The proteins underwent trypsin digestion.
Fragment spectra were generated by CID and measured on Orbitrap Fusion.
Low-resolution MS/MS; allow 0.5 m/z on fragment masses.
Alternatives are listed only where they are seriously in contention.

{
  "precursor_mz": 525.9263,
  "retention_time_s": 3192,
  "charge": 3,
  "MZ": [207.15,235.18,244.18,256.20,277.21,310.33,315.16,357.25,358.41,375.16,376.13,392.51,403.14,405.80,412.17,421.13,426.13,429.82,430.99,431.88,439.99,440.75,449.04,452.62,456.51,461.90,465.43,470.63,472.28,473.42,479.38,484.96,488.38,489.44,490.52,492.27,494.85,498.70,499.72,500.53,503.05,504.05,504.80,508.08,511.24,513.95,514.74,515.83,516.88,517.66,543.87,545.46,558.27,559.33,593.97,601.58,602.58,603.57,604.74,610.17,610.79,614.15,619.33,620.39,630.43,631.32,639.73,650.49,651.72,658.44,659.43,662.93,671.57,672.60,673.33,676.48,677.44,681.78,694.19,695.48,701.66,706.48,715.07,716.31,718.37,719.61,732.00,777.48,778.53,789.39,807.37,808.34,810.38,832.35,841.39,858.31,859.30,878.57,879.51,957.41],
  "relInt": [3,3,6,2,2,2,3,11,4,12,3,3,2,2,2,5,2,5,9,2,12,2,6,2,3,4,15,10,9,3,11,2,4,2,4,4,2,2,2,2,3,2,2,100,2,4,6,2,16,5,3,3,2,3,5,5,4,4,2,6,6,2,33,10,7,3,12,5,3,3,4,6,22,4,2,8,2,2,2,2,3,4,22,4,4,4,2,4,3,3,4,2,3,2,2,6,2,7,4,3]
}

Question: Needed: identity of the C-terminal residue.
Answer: Lysine (K)

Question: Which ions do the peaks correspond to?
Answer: {"y3": 357.25, "y4": 472.28, "y5": 619.33, "y6": 718.37, "y12²⁺": 671.57, "y13²⁺": 715.07, "b2": 235.18, "b4": 421.13, "b8": 858.31, "b9": 957.41, "b9²⁺": 479.38, "a2": 207.15, "b9-H2O²⁺ or b9-NH3²⁺": 470.63, "y3 isotope": 358.41, "y4 isotope": 473.42, "y5 isotope": 620.39, "b8 isotope": 859.30}

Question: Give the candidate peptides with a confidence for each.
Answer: FSDAHDANVFDPLK (prob. 99%)

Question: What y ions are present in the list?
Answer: y3, y4, y5, y6, y12 and y13.